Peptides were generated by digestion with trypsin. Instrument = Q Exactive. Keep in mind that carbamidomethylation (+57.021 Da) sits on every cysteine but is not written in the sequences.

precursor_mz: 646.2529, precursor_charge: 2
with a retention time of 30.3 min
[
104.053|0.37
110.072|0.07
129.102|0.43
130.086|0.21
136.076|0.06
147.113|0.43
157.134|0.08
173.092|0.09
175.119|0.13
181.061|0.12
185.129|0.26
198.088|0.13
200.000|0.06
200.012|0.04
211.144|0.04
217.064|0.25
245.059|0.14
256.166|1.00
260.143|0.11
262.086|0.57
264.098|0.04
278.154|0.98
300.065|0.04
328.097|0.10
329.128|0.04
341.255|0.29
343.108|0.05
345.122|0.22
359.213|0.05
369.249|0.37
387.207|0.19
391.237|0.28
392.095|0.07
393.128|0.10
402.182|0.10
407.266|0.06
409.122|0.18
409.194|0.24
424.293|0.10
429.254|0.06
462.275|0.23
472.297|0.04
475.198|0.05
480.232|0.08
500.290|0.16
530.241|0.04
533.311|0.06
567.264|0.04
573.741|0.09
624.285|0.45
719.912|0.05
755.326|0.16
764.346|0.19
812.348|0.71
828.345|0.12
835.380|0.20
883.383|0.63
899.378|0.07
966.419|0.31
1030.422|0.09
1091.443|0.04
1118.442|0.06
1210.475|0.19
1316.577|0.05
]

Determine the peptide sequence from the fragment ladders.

The neutral mass calculated from the precursor m/z 646.2529 and charge 2+ is 1290.491 Da.

y series from the C-terminal end, starting value H2O + H+ (19.018):
y1 147.113: +128.095 = K
y2 278.154: +131.041 = M
y3 409.194: +131.040 = M
y4 480.232: +71.038 = A
y5 567.264: +87.032 = S
y6 624.285: +57.021 = G
y7 755.326: +131.041 = M
y8 812.348: +57.022 = G
y9 883.383: +71.035 = A
y10 1030.422: +147.039 = M(+15.99)
Difference between MH+ and the last y ion: 261.08 = a gap, perhaps C(+57.02) + T, or M(+15.99) + N

Start at 1.007 (a proton) and follow the b series from the N-terminus:
b2 262.086: +261.079 = a gap, perhaps C(+57.02) + T, or M(+15.99) + N
b3 409.122: +147.036 = M(+15.99)

Reading, N- to C-terminus: <gap 261.079>M(ox)AGMGSAMMK (unresolved stretches are given as masses).

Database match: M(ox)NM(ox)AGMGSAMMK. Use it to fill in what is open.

- M(ox)N: calculated 261.078, observed 261.079
Calculated mass 1290.490 Da; observed 1290.491 Da.

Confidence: 0.99
Labelled peaks: y1 at 147.113 | y2 at 278.154 | y3 at 409.194 | y4 at 480.232 | y5 at 567.264 | y6 at 624.285 | y7 at 755.326 | y8 at 812.348 | y9 at 883.383 | y10 at 1030.422 | b2 at 262.086 | b3 at 409.122 | y1-H2O at 129.102 | y1-NH3 at 130.086 | y2-H2O at 260.143 | y10-CH4SO at 966.419 | b2-CH4SO at 198.088 | b2-NH3 at 245.059 | b3-CH4SO at 345.122 | b3-NH3 at 392.095 | imm(M) at 104.053